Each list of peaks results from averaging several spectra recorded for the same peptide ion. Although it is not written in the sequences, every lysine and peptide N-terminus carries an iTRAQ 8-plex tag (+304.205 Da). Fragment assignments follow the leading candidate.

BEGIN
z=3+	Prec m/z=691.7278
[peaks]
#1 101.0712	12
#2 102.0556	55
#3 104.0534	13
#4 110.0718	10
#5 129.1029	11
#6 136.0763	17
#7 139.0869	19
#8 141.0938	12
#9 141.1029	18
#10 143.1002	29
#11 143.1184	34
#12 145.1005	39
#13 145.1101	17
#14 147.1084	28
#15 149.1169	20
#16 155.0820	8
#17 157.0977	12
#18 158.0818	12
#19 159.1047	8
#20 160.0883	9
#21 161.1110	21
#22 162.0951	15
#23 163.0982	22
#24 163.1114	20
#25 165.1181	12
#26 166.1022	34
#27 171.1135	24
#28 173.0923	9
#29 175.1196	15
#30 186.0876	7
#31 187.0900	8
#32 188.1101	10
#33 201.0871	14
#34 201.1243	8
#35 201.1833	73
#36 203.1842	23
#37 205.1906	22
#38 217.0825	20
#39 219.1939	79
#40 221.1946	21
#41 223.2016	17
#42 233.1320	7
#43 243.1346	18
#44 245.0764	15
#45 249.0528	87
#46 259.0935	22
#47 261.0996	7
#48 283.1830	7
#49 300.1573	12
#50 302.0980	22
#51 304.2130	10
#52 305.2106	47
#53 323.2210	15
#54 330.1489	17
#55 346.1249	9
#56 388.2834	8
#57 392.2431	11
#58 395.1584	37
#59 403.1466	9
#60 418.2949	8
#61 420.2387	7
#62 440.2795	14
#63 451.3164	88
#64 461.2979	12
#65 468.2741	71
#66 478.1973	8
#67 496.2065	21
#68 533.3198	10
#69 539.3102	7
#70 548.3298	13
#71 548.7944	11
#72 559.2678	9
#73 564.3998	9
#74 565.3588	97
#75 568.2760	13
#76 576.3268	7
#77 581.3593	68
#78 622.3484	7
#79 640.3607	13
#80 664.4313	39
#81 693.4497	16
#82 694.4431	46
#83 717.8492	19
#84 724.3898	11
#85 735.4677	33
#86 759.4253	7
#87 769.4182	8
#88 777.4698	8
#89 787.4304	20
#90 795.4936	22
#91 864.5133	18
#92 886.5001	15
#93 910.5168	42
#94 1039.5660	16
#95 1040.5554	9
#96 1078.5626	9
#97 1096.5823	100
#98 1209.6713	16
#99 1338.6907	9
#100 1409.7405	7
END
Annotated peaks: 451.3164 = y1 +K | 565.3588 = y2 +N | 283.1830 = y2++ | 664.4313 = y3 +V | 735.4677 = y4 +A | 864.5133 = y5 +E | 468.2741 = b1 +Y | 581.3593 = b2 +L | 694.4431 = b3 +L | 795.4936 = b4 +T | 910.5168 = b5 +D | 1039.5660 = b6 +E | 1096.5823 = b7 +G | 1209.6713 = b8 +L | 1338.6907 = b9 +E | 1409.7405 = b10 +A | 548.3298 = y2-NH3 | 777.4698 = b4-H2O | 1078.5626 = b7-H2O | 440.2795 = a1 | 300.1573 = internal EGL | 302.0980 = internal DEG | 346.1249 = internal TDE | 403.1466 = internal TDEG | 102.0556 = immonium E | 136.0763 = immonium Y | 305.2106 = intact tag | 1040.5554 = b6 isotope
Ranking:
- YLLTDEGLEAVNK - 99%
Mods: only the fixed ones
Formula: C79[13C]14H153N21[15N]2O29
Intensity explained: 41%
Protein match: Maltose/maltodextrin-binding periplasmic protein (malE, P0AEX9)
Organism: Escherichia coli
Stretches of unproven order: none

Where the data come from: Biological source: Escherichia coli. Fragmented by HCD.